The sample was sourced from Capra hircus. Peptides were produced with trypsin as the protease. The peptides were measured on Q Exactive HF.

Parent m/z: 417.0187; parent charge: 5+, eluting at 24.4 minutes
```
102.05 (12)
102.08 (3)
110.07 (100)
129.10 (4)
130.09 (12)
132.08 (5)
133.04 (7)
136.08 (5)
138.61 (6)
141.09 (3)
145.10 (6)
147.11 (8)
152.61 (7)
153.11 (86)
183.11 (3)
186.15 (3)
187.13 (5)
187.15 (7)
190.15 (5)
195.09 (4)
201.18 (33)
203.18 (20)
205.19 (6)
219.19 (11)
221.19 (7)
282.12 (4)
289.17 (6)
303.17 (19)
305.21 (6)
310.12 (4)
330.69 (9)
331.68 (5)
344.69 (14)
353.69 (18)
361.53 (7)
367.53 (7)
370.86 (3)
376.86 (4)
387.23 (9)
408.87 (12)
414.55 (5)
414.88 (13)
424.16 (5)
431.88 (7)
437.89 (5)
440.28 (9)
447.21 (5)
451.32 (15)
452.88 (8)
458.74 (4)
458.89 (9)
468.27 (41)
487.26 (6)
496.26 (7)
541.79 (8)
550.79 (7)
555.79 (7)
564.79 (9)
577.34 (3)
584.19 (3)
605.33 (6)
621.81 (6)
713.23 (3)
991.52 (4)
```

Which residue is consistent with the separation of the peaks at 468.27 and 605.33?
The spacing of 137.06 matches histidine (H), whose residue mass is 137.06.

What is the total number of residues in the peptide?
It contains 12 residues.

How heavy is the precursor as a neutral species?
That works out to 2080.057 Da: (m/z − 1.00728) × 5.

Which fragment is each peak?
451.32  y1 +K[+304.2054]
468.27  b1 +[+304.2054]-Y
605.33  b2 +H
303.17  b2 2+
353.69  b3 2+ +T
991.52  b6 +IN[+0.9840]G
496.26  b6 2+
564.79  b7 2+ +H
376.86  b7 3+
621.81  b8 2+ +N
414.88  b8 3+
344.69  b3-H2O 2+
458.74  b5-H2O 2+
487.26  b6-H2O 2+
555.79  b7-H2O 2+
440.28  a1
577.34  a2
195.09  internal GH
310.12  internal N[+0.9840]GH
424.16  internal N[+0.9840]GHN
102.05  immonium E
110.07  immonium H
133.04  immonium C(cam)
136.08  immonium Y
305.21  whole tag

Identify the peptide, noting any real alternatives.
[+304.2054]-YHTIN[+0.9840]GHNC[+57.0215]EVK[+304.2054]
Posterior probability: 95%
Lower-ranked matches: n/a

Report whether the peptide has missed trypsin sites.
Missed cleavages: none.